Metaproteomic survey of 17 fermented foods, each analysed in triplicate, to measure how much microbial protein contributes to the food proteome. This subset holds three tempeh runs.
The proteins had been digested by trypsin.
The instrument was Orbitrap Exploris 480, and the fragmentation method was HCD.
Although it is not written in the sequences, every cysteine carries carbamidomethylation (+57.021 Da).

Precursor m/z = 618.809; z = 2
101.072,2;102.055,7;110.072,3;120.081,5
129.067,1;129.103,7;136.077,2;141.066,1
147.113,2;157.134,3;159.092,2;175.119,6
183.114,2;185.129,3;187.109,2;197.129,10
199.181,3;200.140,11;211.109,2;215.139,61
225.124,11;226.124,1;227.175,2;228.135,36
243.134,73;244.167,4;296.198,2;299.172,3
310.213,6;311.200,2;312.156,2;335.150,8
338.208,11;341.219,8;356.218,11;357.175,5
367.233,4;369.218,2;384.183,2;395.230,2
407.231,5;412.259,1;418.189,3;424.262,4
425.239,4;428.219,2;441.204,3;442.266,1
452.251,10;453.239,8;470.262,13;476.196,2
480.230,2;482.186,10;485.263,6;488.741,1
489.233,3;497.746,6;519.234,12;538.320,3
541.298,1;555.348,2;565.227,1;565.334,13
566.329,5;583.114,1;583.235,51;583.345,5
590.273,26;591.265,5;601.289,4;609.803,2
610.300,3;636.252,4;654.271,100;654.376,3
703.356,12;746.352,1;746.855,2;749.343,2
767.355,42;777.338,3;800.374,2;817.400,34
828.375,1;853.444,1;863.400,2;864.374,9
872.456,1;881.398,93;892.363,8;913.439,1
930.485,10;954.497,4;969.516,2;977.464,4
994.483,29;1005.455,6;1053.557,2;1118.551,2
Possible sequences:
1. ELINLATM[Oxidation]CR - 0.99
Modifications: oxidation on M8
Chemical formula: C50H89N15O17S2
Bonds covered: 8 of 9
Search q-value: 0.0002
Stretches of unproven order: E1-L2
Fragment matches:
a1: 102.055
internal-LA-CO: 157.134
y1: 175.119
internal-LA: 185.129
internal-LI-CO: 199.181
internal-IN-CO: 200.140
a2: 215.139
b2-H2O: 225.124
internal-LI: 227.175
internal-IN: 228.135
b2: 243.134
internal-NLA: 299.172
y2: 335.150
b3-H2O: 338.208
internal-LIN: 341.219
b3: 356.218
y6^2: 384.183
internal-INLA: 412.259
y3-CH4SO: 418.189
y7^2: 441.204
a4: 442.266
b4-H2O: 452.251
b4-NH3: 453.239
b4: 470.262
y3: 482.186
y8-H2O^2: 488.741
y8-NH3^2: 489.233
y8^2: 497.746
y4-CH4SO: 519.234
a5: 555.348
y4-H2O: 565.227
b5-H2O: 565.334
y4: 583.235
b5: 583.345
y5-CH4SO: 590.273
precursor-H2O^2: 609.803
precursor-NH3^2: 610.300
y5: 654.271
y6-CH4SO: 703.356
y6-H2O: 749.343
y6: 767.355
y7-CH4SO: 817.400
y7-NH3: 864.374
y7: 881.398
y8-CH4SO: 930.485
y8-NH3: 977.464
y8: 994.483